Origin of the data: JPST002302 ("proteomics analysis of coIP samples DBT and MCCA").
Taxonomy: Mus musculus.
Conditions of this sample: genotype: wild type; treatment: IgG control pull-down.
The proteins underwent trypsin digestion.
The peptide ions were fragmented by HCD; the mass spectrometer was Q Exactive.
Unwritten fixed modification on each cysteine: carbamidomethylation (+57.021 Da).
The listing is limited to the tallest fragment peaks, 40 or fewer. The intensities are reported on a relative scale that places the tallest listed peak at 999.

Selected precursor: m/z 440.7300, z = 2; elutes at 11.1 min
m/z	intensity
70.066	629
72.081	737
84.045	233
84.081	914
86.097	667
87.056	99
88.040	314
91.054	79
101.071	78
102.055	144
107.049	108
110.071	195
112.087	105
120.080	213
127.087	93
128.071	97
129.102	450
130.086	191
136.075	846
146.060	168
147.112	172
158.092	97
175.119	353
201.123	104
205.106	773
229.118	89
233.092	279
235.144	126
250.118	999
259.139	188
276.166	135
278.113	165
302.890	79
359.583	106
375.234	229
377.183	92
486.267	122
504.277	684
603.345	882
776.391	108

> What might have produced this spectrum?
NYVEVTR, 0.99

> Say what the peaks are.
175.119 = y1 | 276.166 = y2 | 375.234 = y3 | 504.277 = y4 | 603.345 = y5 | 278.113 = b2 | 377.183 = b3 | 158.092 = y1-NH3 | 259.139 = y2-NH3 | 486.267 = y4-H2O | 87.056 = a1 | 250.118 = a2 | 201.123 = int(VT) | 229.118 = int(VE) | 72.081 = immonium V | 84.045 = immonium E-H2O | 102.055 = immonium E | 112.087 = immonium R-NH3 | 136.075 = immonium Y

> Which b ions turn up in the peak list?
b2 and b3.